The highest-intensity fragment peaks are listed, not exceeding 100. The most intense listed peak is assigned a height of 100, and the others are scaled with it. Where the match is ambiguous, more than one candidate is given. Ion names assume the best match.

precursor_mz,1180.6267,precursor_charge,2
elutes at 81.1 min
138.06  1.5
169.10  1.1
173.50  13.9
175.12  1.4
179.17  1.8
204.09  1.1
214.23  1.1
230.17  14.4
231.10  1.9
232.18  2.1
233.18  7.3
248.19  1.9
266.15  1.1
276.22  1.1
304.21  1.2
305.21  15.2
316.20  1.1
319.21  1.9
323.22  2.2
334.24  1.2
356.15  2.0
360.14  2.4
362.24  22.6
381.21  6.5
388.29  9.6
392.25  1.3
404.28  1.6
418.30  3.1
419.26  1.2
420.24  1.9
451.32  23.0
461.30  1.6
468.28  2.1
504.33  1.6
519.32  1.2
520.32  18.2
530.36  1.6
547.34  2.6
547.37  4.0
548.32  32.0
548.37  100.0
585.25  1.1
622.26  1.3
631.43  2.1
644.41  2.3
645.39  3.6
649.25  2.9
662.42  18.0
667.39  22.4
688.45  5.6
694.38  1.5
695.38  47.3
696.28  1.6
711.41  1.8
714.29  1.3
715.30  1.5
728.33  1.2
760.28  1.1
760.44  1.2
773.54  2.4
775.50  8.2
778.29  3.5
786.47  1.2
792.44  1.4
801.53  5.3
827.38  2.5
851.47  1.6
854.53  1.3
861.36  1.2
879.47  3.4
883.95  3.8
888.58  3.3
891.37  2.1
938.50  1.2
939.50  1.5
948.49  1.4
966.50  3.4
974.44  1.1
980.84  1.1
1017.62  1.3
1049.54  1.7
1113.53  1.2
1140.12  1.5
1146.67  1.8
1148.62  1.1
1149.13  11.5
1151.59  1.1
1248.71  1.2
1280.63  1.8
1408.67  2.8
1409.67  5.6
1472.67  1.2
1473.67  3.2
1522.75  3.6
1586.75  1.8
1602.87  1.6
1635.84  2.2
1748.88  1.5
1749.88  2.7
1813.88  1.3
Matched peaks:
451.32: y1 +K(+304.21)
548.37: y2 +P
662.42: y3 +N
775.50: y4 +L
888.58: y5 +I
1017.62: y6 +E
1146.67: y7 +E
362.24: b1 +(+304.21)-G
548.32: b2 +W
695.38: b3 +F
792.44: b4 +P
879.47: b5 +S
966.50: b6 +S
1113.53: b7 +M(+15.99)
1472.67: b10 +TEE
530.36: y2-H2O
644.41: y3-H2O
645.39: y3-NH3
948.49: b6-H2O
1049.54: b7-CH4SO
1408.67: b10-CH4SO
1748.88: b13-CH4SO
334.24: a1
520.32: a2
667.39: a3
851.47: a5
938.50: a6
1148.62: p-CH4SO(2+)
231.10: int TE
360.14: int TEE
649.25: int PSSM(+15.99)TE
305.21: intact tag
1749.88: b13-CH4SO iso1
Assignment: (+304.21)-GWFPSSM(+15.99)TEEILNPK(+304.21)
Estimated probability: 0.99
Mods: a TMTpro tag on the N-terminus, oxidation on M7 and a TMTpro tag on K15
Formula: C95[13C]14H168N20[15N]4O31S
Calculated mass: 2359.2379 Da
Mass error: +0.4 ppm
Backbone bonds with an ion: 14 of 14
Observed mass: 2359.239 Da
Residues whose order the peaks leave open: none

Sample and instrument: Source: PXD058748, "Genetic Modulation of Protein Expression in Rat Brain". Organism(s): Rattus norvegicus. Protease for the digest: trypsin. Peptides were fragmented with HCD and the spectra were recorded on Orbitrap Fusion.